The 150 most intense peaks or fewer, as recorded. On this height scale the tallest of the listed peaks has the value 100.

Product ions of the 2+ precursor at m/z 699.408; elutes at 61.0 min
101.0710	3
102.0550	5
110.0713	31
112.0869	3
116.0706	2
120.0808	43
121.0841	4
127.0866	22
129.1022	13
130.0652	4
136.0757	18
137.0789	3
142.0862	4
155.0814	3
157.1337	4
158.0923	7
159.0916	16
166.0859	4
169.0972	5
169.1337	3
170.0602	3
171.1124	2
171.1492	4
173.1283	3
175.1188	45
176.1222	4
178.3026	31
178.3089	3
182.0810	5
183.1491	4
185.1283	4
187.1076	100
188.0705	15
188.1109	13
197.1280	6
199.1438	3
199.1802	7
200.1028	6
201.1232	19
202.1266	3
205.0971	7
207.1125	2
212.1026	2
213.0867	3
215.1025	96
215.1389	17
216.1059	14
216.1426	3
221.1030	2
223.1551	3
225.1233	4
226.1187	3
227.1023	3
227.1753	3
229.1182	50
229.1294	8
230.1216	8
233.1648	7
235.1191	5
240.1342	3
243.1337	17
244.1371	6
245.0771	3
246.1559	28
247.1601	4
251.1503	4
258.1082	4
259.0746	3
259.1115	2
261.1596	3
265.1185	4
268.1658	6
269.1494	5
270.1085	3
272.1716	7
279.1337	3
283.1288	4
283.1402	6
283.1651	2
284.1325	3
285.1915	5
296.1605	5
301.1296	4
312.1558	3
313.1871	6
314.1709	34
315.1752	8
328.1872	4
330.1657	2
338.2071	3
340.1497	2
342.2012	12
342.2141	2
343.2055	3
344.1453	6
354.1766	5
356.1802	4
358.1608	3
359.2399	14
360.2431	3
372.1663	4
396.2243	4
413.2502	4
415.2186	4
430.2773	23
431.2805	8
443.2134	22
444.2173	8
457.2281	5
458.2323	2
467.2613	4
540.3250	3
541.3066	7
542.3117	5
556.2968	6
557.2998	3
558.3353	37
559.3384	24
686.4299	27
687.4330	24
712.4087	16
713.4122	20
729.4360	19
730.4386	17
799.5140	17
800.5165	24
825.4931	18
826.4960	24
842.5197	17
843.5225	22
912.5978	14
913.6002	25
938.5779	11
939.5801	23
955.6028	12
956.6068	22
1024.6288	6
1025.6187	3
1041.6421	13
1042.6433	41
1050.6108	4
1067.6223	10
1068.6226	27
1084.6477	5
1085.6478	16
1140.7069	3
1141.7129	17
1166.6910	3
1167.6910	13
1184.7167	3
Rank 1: DVVELLK[Carbamyl]QAIAR
ID confidence: 0.90
PTMs: carbamylation on K7; Calculated mass: 1396.8038 Da; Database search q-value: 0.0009; Measured neutral mass: 1396.801 Da; Order not fixed by the main ion series: D1-V2
Assigned peaks:
m/z 175.12: y1 +R
m/z 246.16: y2 +A
m/z 359.24: y3 +I
m/z 430.28: y4 +A
m/z 558.34: y5 +Q
m/z 729.44: y6 +K[Carbamyl]
m/z 842.52: y7 +L
m/z 955.60: y8 +L
m/z 1084.65: y9 +E
m/z 215.10: b2 +DV
m/z 314.17: b3 +V
m/z 443.21: b4 +E
m/z 556.30: b5 +L
m/z 158.09: y1-NH3
m/z 229.13: y2-NH3
m/z 342.21: y3-NH3
m/z 413.25: y4-NH3
m/z 541.31: y5-NH3
m/z 712.41: y6-NH3
m/z 825.49: y7-NH3
m/z 938.58: y8-NH3
m/z 1067.62: y9-NH3
m/z 1166.69: y10-NH3
m/z 296.16: b3-H2O
m/z 187.11: a2
m/z 415.22: a4
m/z 313.19: int(QAI)
m/z 328.19: int(VVE)
m/z 342.20: int(VEL)
m/z 101.07: Imm-Q
m/z 102.06: Imm-E
m/z 112.09: Imm-R-NH3
m/z 176.12: y1 M+1
m/z 188.11: a2 M+1
m/z 216.11: b2 M+1
m/z 247.16: y2 M+1
m/z 315.18: b3 M+1
m/z 343.21: int(VEL) M+1
m/z 360.24: y3 M+1
m/z 431.28: y4 M+1
m/z 444.22: b4 M+1
m/z 542.31: y5-NH3 M+1
m/z 557.30: b5 M+1
m/z 559.34: y5 M+1
m/z 730.44: y6 M+1

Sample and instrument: This sample is of Scylla paramamosain origin. Digestion protease: trypsin. Mass spectrometer: Orbitrap Fusion Lumos. Fragmentation method: HCD.